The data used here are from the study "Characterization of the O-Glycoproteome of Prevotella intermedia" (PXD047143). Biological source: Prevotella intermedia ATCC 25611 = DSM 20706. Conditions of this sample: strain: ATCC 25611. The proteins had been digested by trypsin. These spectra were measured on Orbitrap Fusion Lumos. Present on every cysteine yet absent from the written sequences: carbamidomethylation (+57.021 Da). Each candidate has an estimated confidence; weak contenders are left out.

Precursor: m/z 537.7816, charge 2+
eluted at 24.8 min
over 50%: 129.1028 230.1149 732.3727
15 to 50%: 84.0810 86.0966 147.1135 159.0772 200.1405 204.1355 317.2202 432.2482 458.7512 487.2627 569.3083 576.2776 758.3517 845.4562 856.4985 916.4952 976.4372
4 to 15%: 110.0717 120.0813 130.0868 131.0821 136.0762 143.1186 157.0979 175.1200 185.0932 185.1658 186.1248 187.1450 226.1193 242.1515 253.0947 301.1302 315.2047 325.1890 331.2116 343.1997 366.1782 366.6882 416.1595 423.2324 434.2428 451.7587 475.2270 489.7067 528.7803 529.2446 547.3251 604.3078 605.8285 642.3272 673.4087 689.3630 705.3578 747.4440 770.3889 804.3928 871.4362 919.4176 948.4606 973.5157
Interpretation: TGALYHDIGK - firm, 99%
Formula: C48H75N13O15
Theoretical neutral mass: 1073.5506 Da
Precursor mass error: -1.8 ppm
Share of listed intensity explained: 71%
Annotated peaks: 129.1028 y1-H2O | 230.1149 b3 | 732.3727 y6 | 159.0772 b2 | 569.3083 y5 | 86.0966 immonium L/I | 845.4562 y7 | 204.1355 y2 | 317.2202 y3 | 147.1135 y1 | 84.0810 immonium K-NH3 | 758.3517 b7 | 458.7512 y8^2 | 916.4952 y8 | 432.2482 y4 | 487.2627 y9^2 | 529.2446 int LYHD | 416.1595 int YHD | 110.0717 immonium H | 423.2324 y7^2 | 136.0762 immonium Y | 253.0947 int HD | 973.5157 y9 | 130.0868 y1-NH3 | 131.0821 a2 | 186.1248 y2-H2O | 343.1997 b4 | 315.2047 a4 | 242.1515 int GAL | 528.7803 parent-H2O^2 | 366.1782 int HDI | 871.4362 b8 | 366.6882 y6^2 | 301.1302 int YH | 325.1890 b4-H2O
Looks chimeric with: VGDDLTNADR [z=2] - 157.0979 b2 | 175.1200 y1 | 475.2270 y4 | 576.2776 y5 | 689.3630 y6 | 804.3928 y7 | 919.4176 y8 | 976.4372 y9